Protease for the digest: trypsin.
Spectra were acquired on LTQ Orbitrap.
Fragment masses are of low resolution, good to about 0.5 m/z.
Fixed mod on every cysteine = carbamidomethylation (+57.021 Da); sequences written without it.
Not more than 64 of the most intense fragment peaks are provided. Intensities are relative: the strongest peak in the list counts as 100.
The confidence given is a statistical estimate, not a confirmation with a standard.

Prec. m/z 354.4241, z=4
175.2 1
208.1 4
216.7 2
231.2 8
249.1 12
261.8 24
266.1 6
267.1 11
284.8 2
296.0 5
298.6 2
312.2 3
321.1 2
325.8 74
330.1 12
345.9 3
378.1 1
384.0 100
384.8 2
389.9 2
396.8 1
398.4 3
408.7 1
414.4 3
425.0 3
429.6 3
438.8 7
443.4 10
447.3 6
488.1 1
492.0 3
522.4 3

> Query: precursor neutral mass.
It comes to 1413.667 Da, via (m/z − 1.00728) × 4.

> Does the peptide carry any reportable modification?
Yes, it carries phosphorylation on S4.

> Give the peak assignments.
312.2 -> y2+ | 522.4 -> y4+ | 261.8 -> y4++ | 443.4 -> y7++ | 384.0 -> y9+++ | 266.1 -> b2+ | 249.1 -> b2-NH3+ | 398.4 -> b7-H3PO4++

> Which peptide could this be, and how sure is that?
- KHPS[Phospho]PEHPLHR - 99%